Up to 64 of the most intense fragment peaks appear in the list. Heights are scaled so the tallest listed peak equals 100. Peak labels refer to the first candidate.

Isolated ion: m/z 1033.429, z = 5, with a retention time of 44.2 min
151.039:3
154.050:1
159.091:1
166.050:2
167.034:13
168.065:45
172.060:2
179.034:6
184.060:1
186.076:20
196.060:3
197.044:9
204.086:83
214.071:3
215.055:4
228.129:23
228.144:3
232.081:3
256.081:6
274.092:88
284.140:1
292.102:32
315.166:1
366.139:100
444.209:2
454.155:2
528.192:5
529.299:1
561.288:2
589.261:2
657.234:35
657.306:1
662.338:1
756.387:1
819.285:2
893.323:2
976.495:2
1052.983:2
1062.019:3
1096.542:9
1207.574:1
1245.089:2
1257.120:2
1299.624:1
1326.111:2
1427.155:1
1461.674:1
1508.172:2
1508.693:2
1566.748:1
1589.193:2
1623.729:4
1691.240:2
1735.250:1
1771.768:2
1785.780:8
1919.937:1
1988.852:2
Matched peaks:
HexHexNAc oxonium 366.139
NeuAc-H2O oxonium 274.092
HexNAc oxonium 204.086
HexNAc-2H2O oxonium 168.065
HexHexNAcNeuAc oxonium 657.234
NeuAc oxonium 292.102
HexNAc-H2O oxonium 186.076
Hex2HexNAc oxonium 528.192
Y1(2+) 1062.019
b4 444.209
Y0 1919.937
b3 315.166
b7 756.387
Peptide call: SVQEIQATFFYFTPNK plus an N-glycan near 3243 Da; its composition is open [0.90]
Measured neutral mass: 5162.109 Da

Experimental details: Experimental condition: material: serum. Cleavage enzyme: trypsin. Fragmentation method: HCD.